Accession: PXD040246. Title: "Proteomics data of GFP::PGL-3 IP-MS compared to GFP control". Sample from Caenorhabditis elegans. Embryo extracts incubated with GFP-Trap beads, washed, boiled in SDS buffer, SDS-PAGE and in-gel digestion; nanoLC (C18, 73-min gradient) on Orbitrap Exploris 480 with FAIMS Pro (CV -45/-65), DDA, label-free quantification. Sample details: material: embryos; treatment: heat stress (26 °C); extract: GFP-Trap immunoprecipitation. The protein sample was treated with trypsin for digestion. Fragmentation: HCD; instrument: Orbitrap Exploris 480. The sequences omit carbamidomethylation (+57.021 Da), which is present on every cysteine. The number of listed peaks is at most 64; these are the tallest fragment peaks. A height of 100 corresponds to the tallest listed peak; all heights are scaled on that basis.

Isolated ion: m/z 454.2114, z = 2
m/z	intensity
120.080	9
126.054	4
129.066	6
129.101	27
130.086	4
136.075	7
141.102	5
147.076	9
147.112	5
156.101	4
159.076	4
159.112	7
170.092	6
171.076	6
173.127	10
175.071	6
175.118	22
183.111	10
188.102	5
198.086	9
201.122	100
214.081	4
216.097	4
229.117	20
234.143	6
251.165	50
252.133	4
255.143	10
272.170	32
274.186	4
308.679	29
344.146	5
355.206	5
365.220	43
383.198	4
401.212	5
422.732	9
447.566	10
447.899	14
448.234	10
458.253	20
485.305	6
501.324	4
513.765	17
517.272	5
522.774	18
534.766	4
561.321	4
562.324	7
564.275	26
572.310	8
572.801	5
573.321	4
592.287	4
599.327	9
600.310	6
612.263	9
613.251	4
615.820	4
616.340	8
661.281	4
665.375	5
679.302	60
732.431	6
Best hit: DLDYEPR (prob. 98%)
Mods: none; Chemical formula: C39H58N10O15; Theoretical neutral mass: 906.4083 Da; Intensity explained: 37%; Bond coverage: 5 of 6; Observed mass: 906.408 Da; Order not fixed by the main ion series: D1-L2
Marked peaks: 175.118 is y1; 272.170 is y2; 401.212 is y3; 564.275 is y4; 679.302 is y5; 229.117 is b2; 344.146 is b3; 255.143 is y2-NH3; 383.198 is y3-H2O; 201.122 is a2; 136.075 is imm Y